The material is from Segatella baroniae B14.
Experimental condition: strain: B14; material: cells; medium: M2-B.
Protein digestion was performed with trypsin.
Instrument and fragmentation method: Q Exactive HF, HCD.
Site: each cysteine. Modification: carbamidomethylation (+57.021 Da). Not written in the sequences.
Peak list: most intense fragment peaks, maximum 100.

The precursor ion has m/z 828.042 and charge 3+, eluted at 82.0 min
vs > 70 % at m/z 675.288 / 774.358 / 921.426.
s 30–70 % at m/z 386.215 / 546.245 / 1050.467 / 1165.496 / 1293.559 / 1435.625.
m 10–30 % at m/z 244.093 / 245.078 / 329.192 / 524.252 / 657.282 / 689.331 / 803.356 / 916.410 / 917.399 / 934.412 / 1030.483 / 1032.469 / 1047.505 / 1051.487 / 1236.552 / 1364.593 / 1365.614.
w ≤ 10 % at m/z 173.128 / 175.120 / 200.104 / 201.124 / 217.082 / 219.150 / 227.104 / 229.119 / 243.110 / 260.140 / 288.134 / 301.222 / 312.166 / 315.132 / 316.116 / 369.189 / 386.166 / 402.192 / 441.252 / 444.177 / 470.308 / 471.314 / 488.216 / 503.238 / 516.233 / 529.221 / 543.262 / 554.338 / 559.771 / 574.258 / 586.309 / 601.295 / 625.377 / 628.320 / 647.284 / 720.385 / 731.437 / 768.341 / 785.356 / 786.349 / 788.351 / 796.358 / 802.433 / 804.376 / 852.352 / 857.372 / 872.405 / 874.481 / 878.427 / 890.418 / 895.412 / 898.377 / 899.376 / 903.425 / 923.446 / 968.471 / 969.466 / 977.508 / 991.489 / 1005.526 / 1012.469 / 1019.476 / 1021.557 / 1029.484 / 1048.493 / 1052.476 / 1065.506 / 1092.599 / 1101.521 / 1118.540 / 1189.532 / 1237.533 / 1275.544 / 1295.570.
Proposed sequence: WTSSVQNMIAAGADEFVECGPGR, 99%
Modifications: only the fixed ones | Molecular formula: C105H160N30O36S2 | Theoretical neutral mass: 2481.1053 Da | Intensity explained: 71% | Bonds covered: 17 of 22 | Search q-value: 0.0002 | Precursor neutral mass: 2481.104 Da | Order not fixed by the main ion series: W1-T2, S3-Q6, P21-G22
Peak labels: y6 (675.288), y7 (774.358), y8 (921.426), y5 (546.245), y12 (1293.559), y10 (1165.496), y14 (1435.625), y9 (1050.467), y4 (386.215), y13 (1364.593), b8 (934.412), b7 (803.356), y3 (329.192), y11 (1236.552), internal-DE (245.078), b9 (1047.505), y6-18 (657.282), b8-17 (917.399), b9-17 (1030.483), internal-GAD (244.093), b8-18 (916.410), b6 (689.331), y9-18 (1032.469), internal-AGAD (315.132), y1 (175.120), b9-18 (1029.484), internal-QN (243.110), internal-VE-28 (201.124), b7-17 (786.349), internal-AAG (200.104), b7-18 (785.356), y12-18 (1275.544), internal-ADE (316.116), b10-17 (1101.521), a2 (260.140), b2 (288.134), b10 (1118.540), b5-18 (543.262), y4-17 (369.189), y3-17 (312.166), y12(2+) (647.284), internal-VE (229.119), y8-18 (903.425), internal-DE-28 (217.082), y5-17 (529.221)